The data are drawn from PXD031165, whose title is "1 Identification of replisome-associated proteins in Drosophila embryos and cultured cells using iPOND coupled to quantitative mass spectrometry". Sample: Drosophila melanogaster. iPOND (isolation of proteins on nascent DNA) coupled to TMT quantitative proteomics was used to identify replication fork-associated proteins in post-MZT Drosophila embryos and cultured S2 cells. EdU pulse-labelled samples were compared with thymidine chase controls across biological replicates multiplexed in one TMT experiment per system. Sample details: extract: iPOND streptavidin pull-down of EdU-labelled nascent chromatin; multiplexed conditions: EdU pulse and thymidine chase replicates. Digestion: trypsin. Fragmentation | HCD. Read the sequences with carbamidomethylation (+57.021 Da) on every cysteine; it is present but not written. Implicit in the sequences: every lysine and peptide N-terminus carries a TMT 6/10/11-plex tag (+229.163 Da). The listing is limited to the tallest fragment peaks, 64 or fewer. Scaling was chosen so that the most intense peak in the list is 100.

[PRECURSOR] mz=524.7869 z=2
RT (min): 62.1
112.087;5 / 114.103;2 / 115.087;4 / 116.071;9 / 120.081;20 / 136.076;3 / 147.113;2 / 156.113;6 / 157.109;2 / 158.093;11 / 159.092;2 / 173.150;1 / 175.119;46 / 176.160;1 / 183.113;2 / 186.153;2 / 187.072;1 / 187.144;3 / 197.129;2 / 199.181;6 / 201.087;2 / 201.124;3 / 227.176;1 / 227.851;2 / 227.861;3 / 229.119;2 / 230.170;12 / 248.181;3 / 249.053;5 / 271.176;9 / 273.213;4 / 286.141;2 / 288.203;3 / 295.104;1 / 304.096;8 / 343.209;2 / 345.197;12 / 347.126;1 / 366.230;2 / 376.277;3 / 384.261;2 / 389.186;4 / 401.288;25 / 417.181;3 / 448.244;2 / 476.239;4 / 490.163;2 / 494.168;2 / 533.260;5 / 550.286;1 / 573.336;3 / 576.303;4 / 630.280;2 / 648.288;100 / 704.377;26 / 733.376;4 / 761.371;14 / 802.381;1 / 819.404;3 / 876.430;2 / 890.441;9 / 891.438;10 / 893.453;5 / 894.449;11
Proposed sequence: DMGDIIR
P(correct): 99%
Alternatives: none close
Precursor mass error: +0.6 ppm | Protein match: Holocytochrome c-type synthase (Cchl, Q9VD55) | Protein positions: 141-147 | Observed mass: 1047.559 Da | Order not shown by the fragments: none
Fragment matches:
112.087: Imm-R-NH3
157.109: y1-H2O
158.093: y1-NH3
175.119: y1
199.181: II-CO internal
201.124: DI-CO internal
227.176: II internal
229.119: DI internal
230.170: cleaved tag
271.176: y2-NH3
286.141: GDI internal
288.203: y2
304.096: MGD internal
345.197: b1
384.261: y3-NH3
401.288: y3
417.181: MGDI internal
448.244: a2
476.239: b2
533.260: b3
573.336: y5
630.280: b4-H2O
648.288: b4
704.377: y6
733.376: a5
761.371: b5